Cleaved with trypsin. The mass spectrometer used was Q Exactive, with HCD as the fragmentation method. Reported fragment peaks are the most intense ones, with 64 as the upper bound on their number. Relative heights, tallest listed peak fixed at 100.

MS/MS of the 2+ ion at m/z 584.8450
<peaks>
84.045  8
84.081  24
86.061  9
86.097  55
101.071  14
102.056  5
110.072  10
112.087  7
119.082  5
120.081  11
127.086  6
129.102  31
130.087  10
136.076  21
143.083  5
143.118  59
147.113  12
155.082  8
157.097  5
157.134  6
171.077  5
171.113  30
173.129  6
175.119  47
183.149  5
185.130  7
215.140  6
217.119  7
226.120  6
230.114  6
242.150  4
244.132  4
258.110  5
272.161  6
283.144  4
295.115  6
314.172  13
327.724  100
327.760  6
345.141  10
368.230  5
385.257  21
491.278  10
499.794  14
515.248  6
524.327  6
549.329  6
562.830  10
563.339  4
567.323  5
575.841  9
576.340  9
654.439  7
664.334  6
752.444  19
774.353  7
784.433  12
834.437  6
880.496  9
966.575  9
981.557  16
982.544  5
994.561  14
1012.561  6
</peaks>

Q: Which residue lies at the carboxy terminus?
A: Arginine (R).

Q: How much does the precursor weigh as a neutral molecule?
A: 1167.675 Da. Working: subtract the proton mass 1.00728 from the m/z, then multiply by 2.

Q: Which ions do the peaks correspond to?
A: y5^2 = 327.724 | a2 = 143.118 | L/I immonium = 86.097 | y1 = 175.119 | b2 = 171.113 | y3 = 385.257 | y6-NH3 = 752.444 | y8-NH3 = 981.557 | Q immonium = 101.071 | b9 = 994.561 | y8^2 = 499.794 | b7 = 784.433 | internal TQD = 345.141 | y8-NH3^2 = 491.278 | prec-H2O^2 isotope = 576.340 | a9 = 966.575 | prec-H2O^2 = 575.841 | y7-NH3 = 880.496 | Q-NH3 immonium = 84.045 | y5 = 654.439 | R-NH3 immonium = 112.087 | y4-NH3 = 524.327 | b5 = 515.248 | internal TQ = 230.114 | b3 = 272.161 | y9^2 = 549.329 | y3-NH3 = 368.230

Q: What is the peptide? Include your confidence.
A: AVTQDIRPLR, near certain, 99%

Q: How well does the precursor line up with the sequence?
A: The calculated m/z comes out at 584.8435, for an error of +2.6 ppm.